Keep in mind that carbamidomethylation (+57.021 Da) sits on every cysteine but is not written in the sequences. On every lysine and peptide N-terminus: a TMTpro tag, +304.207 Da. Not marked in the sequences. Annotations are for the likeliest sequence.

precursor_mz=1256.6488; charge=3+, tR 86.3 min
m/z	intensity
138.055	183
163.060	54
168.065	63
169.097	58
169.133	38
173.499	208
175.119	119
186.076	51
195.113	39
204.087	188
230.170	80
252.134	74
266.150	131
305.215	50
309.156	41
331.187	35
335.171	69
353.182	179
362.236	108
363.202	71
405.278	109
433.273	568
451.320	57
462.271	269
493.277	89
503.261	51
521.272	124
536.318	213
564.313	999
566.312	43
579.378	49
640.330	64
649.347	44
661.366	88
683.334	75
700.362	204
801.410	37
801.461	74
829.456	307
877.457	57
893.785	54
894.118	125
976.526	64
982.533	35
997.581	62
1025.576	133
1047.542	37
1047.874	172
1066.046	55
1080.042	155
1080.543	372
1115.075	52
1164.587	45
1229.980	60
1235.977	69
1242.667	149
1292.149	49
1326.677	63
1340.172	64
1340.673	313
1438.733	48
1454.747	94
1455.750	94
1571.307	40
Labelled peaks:
PA internal 169.097
y1+ 175.119
PP internal 195.113
PPG internal 252.134
PPA internal 266.150
intact tag 305.215
PPGT internal 353.182
b1+ 362.236
PPAP internal 363.202
a2+ 405.278
b2+ 433.273
PPAPV internal 462.271
PPGTPA internal 521.272
a3+ 536.318
b3+ 564.313
b4+ 661.366
y6-NH3+ 683.334
y6+ 700.362
y7+ 801.410
a6+ 801.461
b6+ 829.456
a8+ 997.581
b8+ 1025.576
y12+ 1242.667
y13-NH3+ 1340.673
y14+ 1454.747
y14+ iso1 1455.750
Peptide candidates: {"GAMPPAPVPPGTPAPPGPAAMM[+15.9949]PDGTLGLTPPTTER": 0.45, "GAMPPAPVPPGTPAPPGPAAM[+15.9949]MPDGTLGLTPPTTER": 0.40}
The doubt is over which residue is modified.
Measured neutral mass: 3766.925 Da

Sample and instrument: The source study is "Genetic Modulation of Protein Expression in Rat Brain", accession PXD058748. The biological material was derived from Rattus norvegicus. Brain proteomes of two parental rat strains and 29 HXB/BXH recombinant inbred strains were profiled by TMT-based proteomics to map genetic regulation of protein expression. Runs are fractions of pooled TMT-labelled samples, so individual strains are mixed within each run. Recorded for this sample: material: whole brain. Digestion: trypsin. The peptide ions were fragmented by HCD; the mass spectrometer was Orbitrap Fusion.